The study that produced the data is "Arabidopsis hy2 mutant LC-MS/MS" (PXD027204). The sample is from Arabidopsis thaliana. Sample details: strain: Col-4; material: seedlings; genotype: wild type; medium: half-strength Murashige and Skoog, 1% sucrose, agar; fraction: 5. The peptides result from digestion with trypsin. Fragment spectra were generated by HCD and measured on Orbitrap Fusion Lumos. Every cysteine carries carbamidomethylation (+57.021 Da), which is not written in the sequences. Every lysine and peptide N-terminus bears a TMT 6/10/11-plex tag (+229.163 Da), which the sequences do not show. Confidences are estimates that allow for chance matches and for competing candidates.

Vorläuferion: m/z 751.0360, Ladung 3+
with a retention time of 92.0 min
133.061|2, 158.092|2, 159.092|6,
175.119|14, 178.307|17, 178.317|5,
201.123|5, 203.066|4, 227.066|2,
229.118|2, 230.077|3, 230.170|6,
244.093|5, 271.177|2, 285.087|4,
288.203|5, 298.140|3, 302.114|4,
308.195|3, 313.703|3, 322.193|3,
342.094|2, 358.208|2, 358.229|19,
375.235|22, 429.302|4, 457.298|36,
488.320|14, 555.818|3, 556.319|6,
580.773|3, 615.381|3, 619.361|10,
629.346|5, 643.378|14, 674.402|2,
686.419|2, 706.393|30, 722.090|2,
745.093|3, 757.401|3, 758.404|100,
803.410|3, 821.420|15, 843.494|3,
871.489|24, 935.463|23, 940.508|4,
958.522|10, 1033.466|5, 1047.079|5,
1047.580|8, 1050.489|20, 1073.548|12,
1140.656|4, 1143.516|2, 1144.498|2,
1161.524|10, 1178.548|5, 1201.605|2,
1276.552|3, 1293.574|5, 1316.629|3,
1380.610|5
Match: QVWDLSDQDNDSMLSLR, probability 99%
Elemental formula: C92[13C]4H152N25[15N]O34S
Precursor mass error: +3.2 ppm
Share of listed intensity explained: 84%
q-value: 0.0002
Precursor neutral mass: 2250.086 Da
Residues whose order the peaks leave open: none
Peak assignments:
133.061|2 (none), 158.092|2 (y1-NH3), 159.092|6 (Imm-W),
175.119|14 (y1), 178.307|17 (none), 178.317|5 (none),
201.123|5 (internal LS), 203.066|4 (internal SD), 227.066|2 (none),
229.118|2 (internal DL), 230.077|3 (internal DN), 230.170|6 (intact tag),
244.093|5 (internal DQ), 271.177|2 (y2-NH3), 285.087|4 (none),
288.203|5 (y2), 298.140|3 (none), 302.114|4 (internal WD),
308.195|3 (none), 313.703|3 (none), 322.193|3 (none),
342.094|2 (none), 358.208|2 (y3-NH3), 358.229|19 (b1),
375.235|22 (y3), 429.302|4 (a2), 457.298|36 (b2),
488.320|14 (y4), 555.818|3 (none), 556.319|6 (none),
580.773|3 (y10-H2O++), 615.381|3 (a3), 619.361|10 (y5),
629.346|5 (none), 643.378|14 (b3), 674.402|2 (none),
686.419|2 (none), 706.393|30 (y6), 722.090|2 (none),
745.093|3 (none), 757.401|3 (none), 758.404|100 (b4),
803.410|3 (y7-H2O), 821.420|15 (y7), 843.494|3 (a5),
871.489|24 (b5), 935.463|23 (y8), 940.508|4 (b6-H2O),
958.522|10 (b6), 1033.466|5 (y9-NH3), 1047.079|5 (none),
1047.580|8 (none), 1050.489|20 (y9), 1073.548|12 (b7),
1140.656|4 (none), 1143.516|2 (none), 1144.498|2 (none),
1161.524|10 (y10-NH3), 1178.548|5 (y10), 1201.605|2 (b8),
1276.552|3 (y11-NH3), 1293.574|5 (y11), 1316.629|3 (b9),
1380.610|5 (y12)